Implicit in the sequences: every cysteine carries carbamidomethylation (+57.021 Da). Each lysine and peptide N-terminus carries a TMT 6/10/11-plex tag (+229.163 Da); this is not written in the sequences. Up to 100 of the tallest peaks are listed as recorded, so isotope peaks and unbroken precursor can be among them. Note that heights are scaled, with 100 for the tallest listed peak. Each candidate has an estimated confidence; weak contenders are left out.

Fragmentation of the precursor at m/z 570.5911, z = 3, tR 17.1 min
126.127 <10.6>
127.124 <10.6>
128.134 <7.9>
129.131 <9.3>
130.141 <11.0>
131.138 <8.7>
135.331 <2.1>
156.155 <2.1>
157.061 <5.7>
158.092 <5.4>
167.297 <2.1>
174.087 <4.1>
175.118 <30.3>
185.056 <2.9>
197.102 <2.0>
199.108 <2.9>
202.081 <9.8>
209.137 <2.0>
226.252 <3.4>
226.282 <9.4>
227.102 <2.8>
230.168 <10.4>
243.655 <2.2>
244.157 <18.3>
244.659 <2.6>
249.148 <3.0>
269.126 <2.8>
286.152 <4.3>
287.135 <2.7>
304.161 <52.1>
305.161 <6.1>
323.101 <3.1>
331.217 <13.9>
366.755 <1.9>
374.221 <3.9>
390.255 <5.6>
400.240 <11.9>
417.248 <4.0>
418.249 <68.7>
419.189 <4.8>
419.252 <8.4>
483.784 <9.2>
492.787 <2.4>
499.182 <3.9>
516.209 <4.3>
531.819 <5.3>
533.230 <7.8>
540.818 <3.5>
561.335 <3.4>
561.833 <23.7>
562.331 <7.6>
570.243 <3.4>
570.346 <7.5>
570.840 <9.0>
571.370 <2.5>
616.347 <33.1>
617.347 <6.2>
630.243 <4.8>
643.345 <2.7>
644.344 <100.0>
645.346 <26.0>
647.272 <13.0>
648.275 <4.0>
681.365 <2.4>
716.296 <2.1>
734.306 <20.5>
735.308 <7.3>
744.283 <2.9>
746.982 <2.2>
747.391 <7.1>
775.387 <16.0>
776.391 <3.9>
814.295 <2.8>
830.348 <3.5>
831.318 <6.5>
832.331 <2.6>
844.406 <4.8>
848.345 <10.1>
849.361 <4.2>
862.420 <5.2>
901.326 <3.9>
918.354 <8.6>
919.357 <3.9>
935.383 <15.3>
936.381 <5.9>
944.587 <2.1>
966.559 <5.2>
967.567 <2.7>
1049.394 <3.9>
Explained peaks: 644.344 -> b4 | 418.249 -> b2 | 304.161 -> y2 | 616.347 -> a4 | 175.118 -> y1 | 645.346 -> b4 isotope | 734.306 -> y6 | 775.387 -> b5 | 935.383 -> y8 | 331.217 -> b1 | 647.272 -> y5 | 400.240 -> b2-H2O | 130.141 -> tag reporter | 126.127 -> tag reporter | 127.124 -> tag reporter | 230.168 -> intact tag | 848.345 -> y7 | 202.081 -> internal SN | 129.131 -> tag reporter | 131.138 -> tag reporter | 918.354 -> y8-NH3 | 419.252 -> b2 isotope | 128.134 -> tag reporter | 533.230 -> y4 | 735.308 -> y6 isotope | 747.391 -> a5 | 831.318 -> y7-NH3 | 617.347 -> a4 isotope | 936.381 -> y8 isotope | 390.255 -> a2 | 158.092 -> y1-NH3 | 862.420 -> b6 | 844.406 -> b6-H2O | 419.189 -> y3 | 630.243 -> y5-NH3 | 286.152 -> y2-H2O | 516.209 -> y4-NH3 | 174.087 -> internal SN-CO | 648.275 -> y5 isotope | 1049.394 -> y9-NH3 | 776.391 -> b5 isotope | 919.357 -> y8-NH3 isotope | 199.108 -> internal PE-CO | 227.102 -> internal PE | 287.135 -> y2-NH3 | 716.296 -> y6-H2O
Interpretation: TSPEMSNSNNDER
Probability: 0.99
PTMs: only the fixed ones; Calculated mass: 1708.7525 Da; Precursor error: -0.6 ppm; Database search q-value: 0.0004; Source protein: Telomere-associated protein RIF1 (RIF1, Q5UIP0); Taxon: Homo sapiens; Order taken from the database: P3-E4

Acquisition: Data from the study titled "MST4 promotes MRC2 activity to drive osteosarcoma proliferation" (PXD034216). organism=Homo sapiens. Experimental condition: strain: SaOS-2; material: osteosarcoma cells; tmt mix: MST4 overexpression and empty vector control, three replicates each. Enzyme: trypsin. The spectra come from Orbitrap Fusion, and fragmentation was by HCD.